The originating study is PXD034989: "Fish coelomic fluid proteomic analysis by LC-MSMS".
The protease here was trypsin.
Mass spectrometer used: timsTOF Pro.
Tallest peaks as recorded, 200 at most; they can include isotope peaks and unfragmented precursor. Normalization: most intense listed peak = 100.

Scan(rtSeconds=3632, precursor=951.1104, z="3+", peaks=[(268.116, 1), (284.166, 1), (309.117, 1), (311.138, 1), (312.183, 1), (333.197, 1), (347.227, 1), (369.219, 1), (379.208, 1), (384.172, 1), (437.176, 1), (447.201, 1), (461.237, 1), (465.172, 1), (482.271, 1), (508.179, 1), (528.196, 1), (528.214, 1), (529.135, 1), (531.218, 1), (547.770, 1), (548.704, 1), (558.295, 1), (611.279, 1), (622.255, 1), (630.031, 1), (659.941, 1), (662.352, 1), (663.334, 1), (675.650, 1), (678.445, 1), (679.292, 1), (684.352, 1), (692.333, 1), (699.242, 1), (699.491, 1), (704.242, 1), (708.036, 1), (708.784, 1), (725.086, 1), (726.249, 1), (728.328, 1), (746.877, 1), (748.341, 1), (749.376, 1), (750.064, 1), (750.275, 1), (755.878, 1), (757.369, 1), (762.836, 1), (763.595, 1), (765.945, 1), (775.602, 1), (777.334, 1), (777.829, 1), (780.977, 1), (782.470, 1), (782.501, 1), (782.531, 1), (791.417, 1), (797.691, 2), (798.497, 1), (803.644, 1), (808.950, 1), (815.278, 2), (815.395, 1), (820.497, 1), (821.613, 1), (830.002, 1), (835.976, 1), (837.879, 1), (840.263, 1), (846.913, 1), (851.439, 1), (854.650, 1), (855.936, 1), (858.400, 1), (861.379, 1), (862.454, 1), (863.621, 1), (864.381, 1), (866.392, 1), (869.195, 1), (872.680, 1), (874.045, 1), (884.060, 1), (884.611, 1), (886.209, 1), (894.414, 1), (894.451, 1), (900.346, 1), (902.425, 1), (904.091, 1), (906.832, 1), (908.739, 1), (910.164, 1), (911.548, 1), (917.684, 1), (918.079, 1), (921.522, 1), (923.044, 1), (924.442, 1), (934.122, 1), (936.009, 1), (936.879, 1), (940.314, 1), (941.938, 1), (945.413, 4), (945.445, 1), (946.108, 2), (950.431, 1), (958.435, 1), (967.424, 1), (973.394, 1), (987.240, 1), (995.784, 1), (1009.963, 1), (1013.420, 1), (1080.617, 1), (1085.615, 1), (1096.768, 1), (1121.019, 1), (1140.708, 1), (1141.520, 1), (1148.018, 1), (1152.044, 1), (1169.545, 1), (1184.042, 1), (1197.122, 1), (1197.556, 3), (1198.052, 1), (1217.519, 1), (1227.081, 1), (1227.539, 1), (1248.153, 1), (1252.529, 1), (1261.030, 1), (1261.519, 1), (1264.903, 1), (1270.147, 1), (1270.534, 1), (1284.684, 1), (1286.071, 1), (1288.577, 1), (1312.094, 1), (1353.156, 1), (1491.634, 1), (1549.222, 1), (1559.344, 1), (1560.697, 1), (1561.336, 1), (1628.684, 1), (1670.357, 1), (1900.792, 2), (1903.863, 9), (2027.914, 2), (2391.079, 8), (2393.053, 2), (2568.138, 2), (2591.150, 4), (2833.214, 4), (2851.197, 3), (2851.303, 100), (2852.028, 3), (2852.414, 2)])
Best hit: FLAEPHELYLHC[+57.0215]TVQLC[+57.0215]EPDDHK 60%; or something unlisted 40%
What each peak is: y2 (284.166), b4 (461.237), b5 (558.295), y5 (611.279), b14-18(2+) (846.913), y7 (900.346), precursor-17(3+) (945.445), y8 (1013.420), b18(2+) (1121.019), b19(2+) (1169.545), b20(2+) (1227.081), y16 (2027.914), y19 (2391.079), b21 (2568.138), y21 (2591.150), precursor (2851.303)